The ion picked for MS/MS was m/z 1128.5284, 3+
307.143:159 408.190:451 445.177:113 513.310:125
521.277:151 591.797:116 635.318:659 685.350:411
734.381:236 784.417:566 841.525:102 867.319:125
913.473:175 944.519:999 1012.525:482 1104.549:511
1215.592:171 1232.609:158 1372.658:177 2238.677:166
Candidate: KDEVNVVEVC[Carbamidomethyl]TVDYSGEEVQC[Carbamidomethyl]PIVNLTC[Carbamidomethyl]K 0.90
Modified residues: carbamidomethylation on C10, carbamidomethylation on C21 and carbamidomethylation on C28
Monoisotopic mass: 3382.5731 Da
Explained intensity: 88%
Bonds covered: 13 of 28
Source protein: Nucleophosmin (TRIADDRAFT_58657, B3S3B2)
Measured neutral mass: 3382.563 Da
Order taken from the database: K1-V6, C10-V12, D13-V19, P22-I23, C28-K29
Matched peaks: 307.143 = y2; 408.190 = y3; 521.277 = y4; 635.318 = y5; 685.350 = b6; 734.381 = y6; 784.417 = b7; 913.473 = b8; 944.519 = y8; 1012.525 = b9; 1104.549 = y9; 1215.592 = y10-NH3; 1232.609 = y10; 1372.658 = b12

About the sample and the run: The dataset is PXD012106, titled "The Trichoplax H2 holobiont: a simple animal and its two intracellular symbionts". This one is from Trichoplax sp. H2. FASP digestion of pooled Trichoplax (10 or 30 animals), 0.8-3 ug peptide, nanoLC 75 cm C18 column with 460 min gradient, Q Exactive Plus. Recorded for this sample: material: whole animals. enzyme=trypsin. Precursor fragmentation: HCD.